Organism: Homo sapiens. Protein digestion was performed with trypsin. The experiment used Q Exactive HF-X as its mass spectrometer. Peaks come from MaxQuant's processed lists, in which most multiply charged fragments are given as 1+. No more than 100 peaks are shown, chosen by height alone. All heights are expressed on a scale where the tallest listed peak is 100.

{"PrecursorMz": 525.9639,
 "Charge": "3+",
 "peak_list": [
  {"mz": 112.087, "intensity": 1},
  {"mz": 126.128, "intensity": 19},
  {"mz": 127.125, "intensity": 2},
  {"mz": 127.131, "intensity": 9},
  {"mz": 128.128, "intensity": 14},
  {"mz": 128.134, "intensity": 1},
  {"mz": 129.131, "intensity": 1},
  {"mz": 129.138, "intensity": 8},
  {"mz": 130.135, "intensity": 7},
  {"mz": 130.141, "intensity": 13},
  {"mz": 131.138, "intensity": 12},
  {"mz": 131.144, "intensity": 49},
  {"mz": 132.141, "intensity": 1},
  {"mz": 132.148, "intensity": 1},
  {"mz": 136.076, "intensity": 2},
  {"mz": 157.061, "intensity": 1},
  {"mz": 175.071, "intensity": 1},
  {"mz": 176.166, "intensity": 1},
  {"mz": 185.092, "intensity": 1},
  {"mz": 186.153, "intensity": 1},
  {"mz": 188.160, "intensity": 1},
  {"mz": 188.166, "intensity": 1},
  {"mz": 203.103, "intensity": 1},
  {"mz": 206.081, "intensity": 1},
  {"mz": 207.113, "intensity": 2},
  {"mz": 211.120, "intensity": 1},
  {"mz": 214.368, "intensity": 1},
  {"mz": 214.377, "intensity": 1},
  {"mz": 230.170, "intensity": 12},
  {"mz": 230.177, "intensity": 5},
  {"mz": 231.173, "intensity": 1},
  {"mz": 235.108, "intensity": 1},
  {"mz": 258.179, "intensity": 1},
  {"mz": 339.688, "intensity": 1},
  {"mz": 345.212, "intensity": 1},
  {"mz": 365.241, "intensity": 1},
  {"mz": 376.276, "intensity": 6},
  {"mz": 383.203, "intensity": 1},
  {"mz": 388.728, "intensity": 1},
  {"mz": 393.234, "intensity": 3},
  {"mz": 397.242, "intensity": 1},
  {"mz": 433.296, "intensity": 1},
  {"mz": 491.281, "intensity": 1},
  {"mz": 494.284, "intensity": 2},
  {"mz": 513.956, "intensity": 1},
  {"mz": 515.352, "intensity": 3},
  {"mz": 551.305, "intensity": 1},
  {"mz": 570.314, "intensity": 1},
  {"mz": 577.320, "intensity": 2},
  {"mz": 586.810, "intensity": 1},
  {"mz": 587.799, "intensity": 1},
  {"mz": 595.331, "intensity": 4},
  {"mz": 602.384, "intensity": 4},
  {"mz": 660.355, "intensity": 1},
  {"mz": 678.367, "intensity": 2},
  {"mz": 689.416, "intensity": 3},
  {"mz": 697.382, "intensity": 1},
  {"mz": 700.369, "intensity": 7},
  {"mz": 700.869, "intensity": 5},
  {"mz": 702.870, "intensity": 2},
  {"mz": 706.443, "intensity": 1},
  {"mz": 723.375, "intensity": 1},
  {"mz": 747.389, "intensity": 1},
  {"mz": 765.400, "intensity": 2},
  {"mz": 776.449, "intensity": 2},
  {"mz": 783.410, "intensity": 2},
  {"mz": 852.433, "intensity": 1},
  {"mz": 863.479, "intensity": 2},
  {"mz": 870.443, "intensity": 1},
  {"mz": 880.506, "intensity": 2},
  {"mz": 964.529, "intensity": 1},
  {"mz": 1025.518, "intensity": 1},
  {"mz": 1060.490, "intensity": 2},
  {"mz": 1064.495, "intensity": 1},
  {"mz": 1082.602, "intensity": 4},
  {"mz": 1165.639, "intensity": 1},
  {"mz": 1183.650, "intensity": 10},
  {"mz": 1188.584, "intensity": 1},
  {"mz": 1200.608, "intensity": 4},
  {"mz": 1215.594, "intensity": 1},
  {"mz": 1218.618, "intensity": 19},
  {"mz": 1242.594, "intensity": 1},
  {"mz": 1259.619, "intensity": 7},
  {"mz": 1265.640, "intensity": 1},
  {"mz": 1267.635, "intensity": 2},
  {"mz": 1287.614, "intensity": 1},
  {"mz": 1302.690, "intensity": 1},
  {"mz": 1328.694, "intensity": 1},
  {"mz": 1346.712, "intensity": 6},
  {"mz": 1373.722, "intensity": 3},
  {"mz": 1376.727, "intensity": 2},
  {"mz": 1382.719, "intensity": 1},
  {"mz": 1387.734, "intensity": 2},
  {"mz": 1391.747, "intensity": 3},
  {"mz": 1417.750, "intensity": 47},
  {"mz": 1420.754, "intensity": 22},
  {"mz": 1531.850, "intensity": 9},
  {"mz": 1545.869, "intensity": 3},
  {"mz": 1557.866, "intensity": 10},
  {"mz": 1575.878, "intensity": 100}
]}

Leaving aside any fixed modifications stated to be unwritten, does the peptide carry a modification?
Yes, the following: a TMT 6/10/11-plex tag on the N-terminus and a TMT 6/10/11-plex tag on K10.

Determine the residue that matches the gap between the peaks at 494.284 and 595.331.
Here the gap is 101.047, a match for threonine (T) with its residue mass of 101.048.

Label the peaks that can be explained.
376.276: y1, 706.443: y4, 397.242: y5^2, 880.506: y6, 491.281: y7^2, 1082.602: y8, 1183.650: y9, 393.234: b1, 494.284: b2, 595.331: b3, 783.410: b5, 870.443: b6, 1200.608: b9, 515.352: y2-NH3, 258.179: y2-NH3^2, 602.384: y3-NH3, 689.416: y4-NH3, 345.212: y4-NH3^2, 776.449: y5-NH3, 388.728: y5-NH3^2, 863.479: y6-NH3, 964.529: y7-NH3, 1165.639: y9-H2O, 577.320: b3-H2O, 678.367: b4-H2O, 765.400: b5-H2O, 852.433: b6-H2O, 365.241: a1, 1575.878: precursor, 112.087: R-NH3 immonium, 136.076: Y immonium, 230.170: cleaved tag, 126.128: tag reporter, 127.125: tag reporter, 127.131: tag reporter, 128.128: tag reporter, 128.134: tag reporter, 129.131: tag reporter, 129.138: tag reporter, 130.135: tag reporter, 130.141: tag reporter, 131.138: tag reporter, 131.144: tag reporter, 132.141: tag reporter 13C, 132.148: tag reporter 13C, 231.173: cleaved tag 13C

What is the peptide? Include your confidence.
[TMT6plex]-YTTTSSSSRK[TMT6plex]
Confidence in the match: confident

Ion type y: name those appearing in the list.
y1, y4, y5, y6, y7, y8 and y9.

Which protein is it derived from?
Keratin, type II cytoskeletal 6A (KRT6A, P02538), residues 551 to 560 (not unique: other genes encoding it, 2).